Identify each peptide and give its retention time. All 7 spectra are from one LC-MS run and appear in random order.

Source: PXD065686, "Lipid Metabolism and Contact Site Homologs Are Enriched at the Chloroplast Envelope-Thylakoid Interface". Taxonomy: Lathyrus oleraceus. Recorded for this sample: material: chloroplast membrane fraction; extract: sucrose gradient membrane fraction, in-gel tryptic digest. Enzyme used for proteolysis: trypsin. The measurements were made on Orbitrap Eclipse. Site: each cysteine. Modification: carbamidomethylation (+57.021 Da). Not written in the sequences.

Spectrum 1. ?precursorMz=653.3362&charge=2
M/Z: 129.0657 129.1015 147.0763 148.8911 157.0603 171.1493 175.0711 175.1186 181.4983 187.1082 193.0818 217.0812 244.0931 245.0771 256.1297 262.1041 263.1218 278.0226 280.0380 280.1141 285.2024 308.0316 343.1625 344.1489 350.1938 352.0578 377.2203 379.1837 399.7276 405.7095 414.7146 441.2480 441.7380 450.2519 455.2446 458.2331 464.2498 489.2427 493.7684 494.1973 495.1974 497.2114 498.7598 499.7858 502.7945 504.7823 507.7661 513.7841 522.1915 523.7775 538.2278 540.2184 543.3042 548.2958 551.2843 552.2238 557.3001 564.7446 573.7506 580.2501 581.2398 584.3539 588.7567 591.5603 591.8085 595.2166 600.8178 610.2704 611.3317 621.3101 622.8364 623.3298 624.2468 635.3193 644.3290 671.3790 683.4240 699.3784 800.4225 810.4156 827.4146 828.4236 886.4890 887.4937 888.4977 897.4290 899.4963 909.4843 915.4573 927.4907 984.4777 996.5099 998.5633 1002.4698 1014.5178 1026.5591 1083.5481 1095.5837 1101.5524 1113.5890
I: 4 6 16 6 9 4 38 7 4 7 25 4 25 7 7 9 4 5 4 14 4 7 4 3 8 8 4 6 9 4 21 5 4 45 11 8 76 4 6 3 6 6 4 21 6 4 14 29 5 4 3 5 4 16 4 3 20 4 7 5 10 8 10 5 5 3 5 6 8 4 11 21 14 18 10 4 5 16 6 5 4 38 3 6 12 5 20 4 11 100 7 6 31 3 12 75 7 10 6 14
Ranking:
#1 RKGLEDEVVSSS (99%)
Marked peaks: 175.0711: y_2-H2O; 187.1082: int VS; 193.0818: y_2; 217.0812: int ED-CO; 245.0771: int ED; 262.1041: y_3-H2O; 280.1141: y_3; 285.2024: b_2; 344.1489: int DEV; 350.1938: b_6++; 379.1837: y_4; 405.7095: b_7-H2O++; 414.7146: b_7++; 455.2446: b_8-H2O++; 464.2498: b_8++; 504.7823: b_9-H2O++; 513.7841: b_9++; 548.2958: b_10-H2O++; 557.3001: b_10++; 584.3539: b_5; 591.8085: b_11-H2O++; 600.8178: b_11++; 644.3290: p-H2O++; 699.3784: b_6; 800.4225: a_7; 810.4156: b_7-H2O; 828.4236: b_7; 899.4963: a_8; 909.4843: b_8-H2O; 927.4907: b_8; 998.5633: a_9; 1026.5591: b_9; 1095.5837: b_10-H2O; 1113.5890: b_10
RT: 24.4 min

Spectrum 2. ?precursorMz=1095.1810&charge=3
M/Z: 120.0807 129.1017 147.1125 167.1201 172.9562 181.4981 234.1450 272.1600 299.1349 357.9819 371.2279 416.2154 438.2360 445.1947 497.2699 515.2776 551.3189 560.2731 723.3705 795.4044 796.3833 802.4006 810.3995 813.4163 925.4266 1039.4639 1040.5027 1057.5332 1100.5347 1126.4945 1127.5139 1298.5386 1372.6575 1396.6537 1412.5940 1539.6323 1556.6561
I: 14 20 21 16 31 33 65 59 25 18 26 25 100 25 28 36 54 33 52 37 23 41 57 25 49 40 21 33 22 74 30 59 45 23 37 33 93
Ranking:
#1 TGLVGSPSNPFLSDLEIGSNGDSNDSGDLGFSK (99%)
Marked peaks: 120.0807: immonium F; 129.1017: y_1-H2O; 147.1125: y_1; 234.1450: y_2; 272.1600: b_3; 299.1349: int PSN; 371.2279: b_4; 438.2360: y_4; 445.1947: int SDLE; 497.2699: b_6-H2O; 515.2776: b_6; 551.3189: y_5; 560.2731: int PFLSD; 723.3705: y_7; 795.4044: b_9-H2O; 796.3833: b_9-NH3; 810.3995: y_8; 813.4163: b_9; 925.4266: y_9; 1039.4639: y_10; 1040.5027: b_11-NH3; 1057.5332: b_11; 1126.4945: y_11; 1298.5386: y_13; 1372.6575: b_14; 1412.5940: y_14; 1539.6323: y_16-NH3; 1556.6561: y_16
RT: 106.3 min

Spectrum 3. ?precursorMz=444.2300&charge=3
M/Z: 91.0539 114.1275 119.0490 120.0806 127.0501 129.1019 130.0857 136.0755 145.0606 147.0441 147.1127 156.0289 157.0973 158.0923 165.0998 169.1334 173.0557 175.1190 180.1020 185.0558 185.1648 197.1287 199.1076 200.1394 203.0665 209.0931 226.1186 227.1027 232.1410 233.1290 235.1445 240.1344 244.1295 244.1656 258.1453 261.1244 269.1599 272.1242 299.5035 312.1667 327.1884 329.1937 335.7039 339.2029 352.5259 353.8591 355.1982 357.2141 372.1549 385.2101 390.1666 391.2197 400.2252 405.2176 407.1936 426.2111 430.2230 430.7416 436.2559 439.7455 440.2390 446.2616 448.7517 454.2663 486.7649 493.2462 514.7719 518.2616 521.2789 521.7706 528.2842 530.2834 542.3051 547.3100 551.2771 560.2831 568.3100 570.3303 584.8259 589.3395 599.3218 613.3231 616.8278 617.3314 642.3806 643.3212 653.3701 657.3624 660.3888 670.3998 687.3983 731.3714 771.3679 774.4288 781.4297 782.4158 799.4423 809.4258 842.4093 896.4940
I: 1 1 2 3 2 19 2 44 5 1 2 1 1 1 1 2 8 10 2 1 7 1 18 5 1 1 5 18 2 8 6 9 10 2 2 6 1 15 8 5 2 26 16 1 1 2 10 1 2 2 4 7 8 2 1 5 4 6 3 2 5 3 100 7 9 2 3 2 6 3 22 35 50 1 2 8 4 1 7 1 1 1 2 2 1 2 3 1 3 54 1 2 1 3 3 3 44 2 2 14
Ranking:
#1 DGVYPEKVNPGR (99%)
Marked peaks: 129.1019: int GV-CO; 136.0755: immonium Y; 145.0606: a_2; 157.0973: int GV; 158.0923: y_1-NH3; 165.0998: y_3++; 173.0557: b_2; 175.1190: y_1; 199.1076: int PE-CO; 209.0931: int PE-H2O; 227.1027: int PE; 232.1410: y_2; 233.1290: int YP-CO; 240.1344: int EK-H2O; 244.1295: a_3; 258.1453: int EK; 261.1244: int YP; 272.1242: b_3; 312.1667: y_3-NH3; 327.1884: y_6-NH3++; 329.1937: y_3; 335.7039: y_6++; 339.2029: int EKV-H2O; 353.8591: y_9+++; 355.1982: int PEK; 357.2141: int EKV; 372.1549: int YPE-H2O; 390.1666: int YPE; 391.2197: y_7-H2O++; 400.2252: y_7++; 426.2111: y_4-NH3; 439.7455: y_8-H2O++; 440.2390: y_8-NH3++; 448.7517: y_8++; 454.2663: int PEKV; 518.2616: int YPEK; 521.2789: y_9-H2O++; 521.7706: y_9-NH3++; 530.2834: y_9++; 542.3051: y_5; 568.3100: int PEKVN; 599.3218: y_11-H2O++; 653.3701: y_6-NH3; 670.3998: y_6; 771.3679: b_7-H2O; 781.4297: y_7-H2O; 782.4158: y_7-NH3; 799.4423: y_7; 896.4940: y_8
RT: 25.6 min

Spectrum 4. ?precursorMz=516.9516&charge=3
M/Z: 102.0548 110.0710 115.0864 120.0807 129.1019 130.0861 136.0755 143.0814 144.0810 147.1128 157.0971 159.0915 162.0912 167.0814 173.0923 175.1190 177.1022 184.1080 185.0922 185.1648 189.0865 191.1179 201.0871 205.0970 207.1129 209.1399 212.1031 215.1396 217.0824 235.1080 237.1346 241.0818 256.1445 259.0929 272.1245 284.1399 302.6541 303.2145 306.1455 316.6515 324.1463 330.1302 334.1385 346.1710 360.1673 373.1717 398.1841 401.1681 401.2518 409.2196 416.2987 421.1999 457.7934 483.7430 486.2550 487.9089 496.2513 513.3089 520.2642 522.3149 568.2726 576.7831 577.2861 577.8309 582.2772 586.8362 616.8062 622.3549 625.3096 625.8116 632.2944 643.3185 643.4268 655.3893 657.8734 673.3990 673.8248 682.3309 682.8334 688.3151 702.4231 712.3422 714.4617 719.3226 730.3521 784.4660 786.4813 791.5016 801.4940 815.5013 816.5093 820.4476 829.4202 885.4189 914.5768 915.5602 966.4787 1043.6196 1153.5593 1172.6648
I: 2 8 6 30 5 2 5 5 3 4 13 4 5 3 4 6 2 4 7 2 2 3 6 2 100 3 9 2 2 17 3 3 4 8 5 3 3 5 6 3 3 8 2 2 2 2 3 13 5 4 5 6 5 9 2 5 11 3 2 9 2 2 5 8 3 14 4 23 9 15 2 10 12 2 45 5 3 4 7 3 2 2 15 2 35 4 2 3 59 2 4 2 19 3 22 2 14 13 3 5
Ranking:
#1 SFAAEEISAQVLRK (99%)
Marked peaks: 102.0548: immonium E; 115.0864: int AA-CO; 120.0807: immonium F; 129.1019: y_1-H2O; 130.0861: y_1-NH3; 143.0814: int AA; 147.1128: y_1; 173.0923: int AE-CO; 201.0871: int AE; 207.1129: a_2; 235.1080: b_2; 241.0818: int EE-H2O; 259.0929: int EE; 272.1245: int AAE; 303.2145: y_2; 306.1455: b_3; 330.1302: int AEE; 401.1681: int AAEE; 401.2518: y_7++; 416.2987: y_3; 457.7934: y_8++; 513.3089: y_9-H2O++; 522.3149: y_9++; 577.8309: y_10-H2O++; 586.8362: y_10++; 622.3549: y_11++; 643.4268: y_5; 657.8734: y_12++; 714.4617: y_6; 784.4660: y_7-NH3; 801.4940: y_7; 914.5768: y_8; 1043.6196: y_9; 1172.6648: y_10
Likely co-fragmented peptide: SPNPWHVSFSYAR/3 at m/z 516.58, with 175.1190: y_1; 185.0922: b_2; 409.2196: y_3; 496.2513: y_4; 643.3185: y_5; 719.3226: b_6; 730.3521: y_6; 829.4202: y_7; 966.4787: y_8
RT: 65.9 min

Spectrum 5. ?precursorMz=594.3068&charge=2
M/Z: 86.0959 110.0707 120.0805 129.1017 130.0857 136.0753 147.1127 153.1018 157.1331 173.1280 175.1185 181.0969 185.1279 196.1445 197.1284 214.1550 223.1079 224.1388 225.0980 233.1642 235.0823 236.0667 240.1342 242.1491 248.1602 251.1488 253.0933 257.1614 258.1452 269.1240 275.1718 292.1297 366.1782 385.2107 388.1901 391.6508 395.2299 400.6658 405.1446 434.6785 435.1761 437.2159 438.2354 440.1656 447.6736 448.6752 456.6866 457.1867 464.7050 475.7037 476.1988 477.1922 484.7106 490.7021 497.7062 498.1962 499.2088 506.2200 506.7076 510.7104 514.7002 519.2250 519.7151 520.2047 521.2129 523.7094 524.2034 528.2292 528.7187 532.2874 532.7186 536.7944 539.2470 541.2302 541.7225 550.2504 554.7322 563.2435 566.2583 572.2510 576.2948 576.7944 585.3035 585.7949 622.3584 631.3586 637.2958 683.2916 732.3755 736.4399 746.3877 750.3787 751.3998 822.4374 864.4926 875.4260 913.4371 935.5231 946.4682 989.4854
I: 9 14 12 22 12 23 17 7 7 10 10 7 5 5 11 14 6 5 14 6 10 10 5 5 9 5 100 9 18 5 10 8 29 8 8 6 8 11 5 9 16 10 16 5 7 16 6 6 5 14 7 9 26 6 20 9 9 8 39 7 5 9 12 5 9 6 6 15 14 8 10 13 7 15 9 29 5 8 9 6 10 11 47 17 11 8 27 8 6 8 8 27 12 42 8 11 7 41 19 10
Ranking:
#1 DHLAEALYQK (99%)
Marked peaks: 86.0959: immonium L/I; 110.0707: immonium H; 129.1017: y_1-H2O; 130.0857: y_1-NH3; 136.0753: immonium Y; 147.1127: y_1; 157.1331: int LA-CO; 185.1279: int LA; 225.0980: a_2; 235.0823: b_2-H2O; 251.1488: int HL; 253.0933: b_2; 257.1614: y_2-H2O; 258.1452: y_2-NH3; 275.1718: y_2; 292.1297: int YQ; 366.1782: b_3; 385.2107: int LAEA; 437.2159: b_4; 438.2354: y_3; 536.7944: y_9++; 566.2583: b_5; 585.3035: p-H2O++; 585.7949: p-NH3++; 622.3584: y_5; 637.2958: b_6; 732.3755: b_7-H2O; 750.3787: b_7; 751.3998: y_6; 822.4374: y_7; 913.4371: b_8; 935.5231: y_8
RT: 33.5 min

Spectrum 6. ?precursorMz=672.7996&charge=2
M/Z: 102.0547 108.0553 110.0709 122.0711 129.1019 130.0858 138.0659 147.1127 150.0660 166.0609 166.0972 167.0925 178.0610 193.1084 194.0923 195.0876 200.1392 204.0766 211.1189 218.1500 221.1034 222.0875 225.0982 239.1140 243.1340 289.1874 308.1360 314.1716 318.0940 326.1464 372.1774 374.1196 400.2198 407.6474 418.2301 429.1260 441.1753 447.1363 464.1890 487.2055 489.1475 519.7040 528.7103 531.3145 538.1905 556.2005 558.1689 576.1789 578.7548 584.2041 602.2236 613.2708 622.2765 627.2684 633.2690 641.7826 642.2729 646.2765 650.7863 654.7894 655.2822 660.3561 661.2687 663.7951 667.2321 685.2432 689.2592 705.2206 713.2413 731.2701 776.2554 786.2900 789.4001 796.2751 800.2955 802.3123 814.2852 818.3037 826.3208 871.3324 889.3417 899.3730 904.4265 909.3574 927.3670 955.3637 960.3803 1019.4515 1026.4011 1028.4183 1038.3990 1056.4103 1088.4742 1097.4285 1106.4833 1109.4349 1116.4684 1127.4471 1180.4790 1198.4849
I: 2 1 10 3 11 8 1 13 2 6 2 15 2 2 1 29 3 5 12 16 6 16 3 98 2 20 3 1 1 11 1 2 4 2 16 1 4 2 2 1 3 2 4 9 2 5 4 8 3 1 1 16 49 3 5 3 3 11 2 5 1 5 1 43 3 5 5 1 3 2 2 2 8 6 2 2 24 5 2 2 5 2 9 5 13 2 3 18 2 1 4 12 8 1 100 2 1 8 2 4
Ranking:
#1 THSDDEEIEAAK (99%)
Marked peaks: 102.0547: immonium E; 110.0709: immonium H; 129.1019: y_1-H2O; 130.0858: y_1-NH3; 147.1127: y_1; 200.1392: y_2-H2O; 211.1189: a_2; 218.1500: y_2; 221.1034: b_2-H2O; 225.0982: int HS; 239.1140: b_2; 243.1340: int EI; 289.1874: y_3; 308.1360: b_3-H2O; 314.1716: int IEA; 318.0940: int SDD; 326.1464: b_3; 372.1774: int EEI; 374.1196: int DEE; 400.2198: y_4-H2O; 407.6474: b_7++; 418.2301: y_4; 441.1753: b_4; 447.1363: int SDDE; 464.1890: b_8++; 487.2055: int DEEI; 489.1475: int DDEE; 519.7040: b_9-H2O++; 528.7103: b_9++; 531.3145: y_5; 538.1905: b_5-H2O; 556.2005: b_5; 613.2708: y_11-H2O++; 622.2765: y_11++; 660.3561: y_6; 663.7951: p-H2O++; 667.2321: b_6-H2O; 685.2432: b_6; 786.2900: a_7; 789.4001: y_7; 796.2751: b_7-H2O; 814.2852: b_7; 899.3730: a_8; 904.4265: y_8; 909.3574: b_8-H2O; 927.3670: b_8; 1019.4515: y_9; 1028.4183: a_9; 1038.3990: b_9-H2O; 1056.4103: b_9; 1088.4742: y_10-H2O; 1106.4833: y_10; 1109.4349: b_10-H2O; 1127.4471: b_10; 1180.4790: b_11-H2O; 1198.4849: b_11
RT: 14.0 min

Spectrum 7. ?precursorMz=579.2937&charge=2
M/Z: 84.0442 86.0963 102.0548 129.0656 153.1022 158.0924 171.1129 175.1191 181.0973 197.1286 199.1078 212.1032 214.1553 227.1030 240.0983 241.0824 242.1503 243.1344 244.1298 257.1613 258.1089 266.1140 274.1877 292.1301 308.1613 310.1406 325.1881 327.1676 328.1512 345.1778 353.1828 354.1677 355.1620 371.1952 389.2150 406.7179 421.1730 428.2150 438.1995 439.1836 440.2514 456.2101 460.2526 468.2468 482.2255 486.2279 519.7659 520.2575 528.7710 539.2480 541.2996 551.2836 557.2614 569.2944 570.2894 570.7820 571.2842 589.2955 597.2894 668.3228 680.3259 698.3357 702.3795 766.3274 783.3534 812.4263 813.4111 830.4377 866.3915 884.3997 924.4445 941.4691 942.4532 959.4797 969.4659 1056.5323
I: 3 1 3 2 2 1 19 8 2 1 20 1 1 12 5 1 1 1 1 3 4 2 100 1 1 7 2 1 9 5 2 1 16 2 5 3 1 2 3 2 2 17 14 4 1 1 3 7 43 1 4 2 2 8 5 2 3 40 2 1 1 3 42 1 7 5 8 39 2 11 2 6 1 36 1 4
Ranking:
#1 TPEQIEADVR (99%)
Marked peaks: 84.0442: immonium E-H2O; 86.0963: immonium L/I; 102.0548: immonium E; 158.0924: y_1-NH3; 171.1129: a_2; 175.1191: y_1; 181.0973: b_2-H2O; 199.1078: b_2; 214.1553: int QI-CO; 227.1030: int PE; 240.0983: int EQ-H2O; 242.1503: int QI; 243.1344: int IE; 257.1613: y_2-NH3; 258.1089: int EQ; 274.1877: y_2; 310.1406: b_3-H2O; 328.1512: b_3; 353.1828: int EQI-H2O; 355.1620: int PEQ; 371.1952: int EQI; 389.2150: y_3; 406.7179: y_7-H2O++; 428.2150: a_4; 438.1995: b_4-H2O; 439.1836: b_4-NH3; 456.2101: b_4; 460.2526: y_4; 468.2468: int PEQI; 519.7659: y_9-H2O++; 520.2575: y_9-NH3++; 528.7710: y_9++; 541.2996: a_5; 551.2836: b_5-H2O; 569.2944: b_5; 570.2894: p-H2O++; 570.7820: p-NH3++; 571.2842: y_5-H2O; 589.2955: y_5; 597.2894: int PEQIE; 668.3228: int PEQIEA; 680.3259: b_6-H2O; 698.3357: b_6; 702.3795: y_6; 812.4263: y_7-H2O; 813.4111: y_7-NH3; 830.4377: y_7; 866.3915: b_8-H2O; 884.3997: b_8; 941.4691: y_8-H2O; 942.4532: y_8-NH3; 959.4797: y_8; 1056.5323: y_9
RT: 32.6 min